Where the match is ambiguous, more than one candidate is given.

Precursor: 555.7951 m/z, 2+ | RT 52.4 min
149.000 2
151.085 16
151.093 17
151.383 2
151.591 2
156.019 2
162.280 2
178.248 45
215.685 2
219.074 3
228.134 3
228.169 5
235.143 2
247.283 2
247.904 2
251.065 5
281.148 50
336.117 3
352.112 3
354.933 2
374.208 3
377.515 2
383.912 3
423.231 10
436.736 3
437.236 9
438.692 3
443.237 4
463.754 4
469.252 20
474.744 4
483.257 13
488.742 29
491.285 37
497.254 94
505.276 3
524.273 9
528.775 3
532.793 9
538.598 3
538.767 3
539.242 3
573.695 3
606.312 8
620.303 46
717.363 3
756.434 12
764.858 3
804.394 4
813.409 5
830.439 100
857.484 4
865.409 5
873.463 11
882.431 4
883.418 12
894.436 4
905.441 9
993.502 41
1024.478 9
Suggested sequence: VKYNDPIYV (confidence 99%)
Molecular formula: C53H79N11O15; Intensity explained: 61%; Backbone bonds with an ion: 5 of 8; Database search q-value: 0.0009
Fragment ions:
- b2, 228.169
- y2, 281.148
- b3-NH3, 374.208
- b8-NH3²⁺, 488.742
- y4, 491.285
- b8²⁺, 497.254
- b4, 505.276
- y5, 606.312
- b5, 620.303
- b7-NH3, 813.409
- b7, 830.439
- y7-H2O, 865.409
- y7, 883.418
- b8, 993.502

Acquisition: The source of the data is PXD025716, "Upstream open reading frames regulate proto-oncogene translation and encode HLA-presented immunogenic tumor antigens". The specimen is from Homo sapiens. Immunopeptidome study searching for HLA class I ligands derived from upstream open reading frames (uORFs) in malignant and benign tissues to find tumor-associated antigens. This deposit holds only benign CD34-enriched hematopoietic progenitor cells from five donors, each measured in 3 to 5 technical replicate injections. Experimental condition: material: CD34-enriched hematopoietic progenitor cells from mobilized blood; clinical group: benign (no hematological malignancy); extract: HLA class I peptides (W6/32 immunoaffinity); method: nano-LC-MS/MS, Orbitrap Fusion Lumos, CID, positive. Protease digestion: not performed. Fragmentation = CID.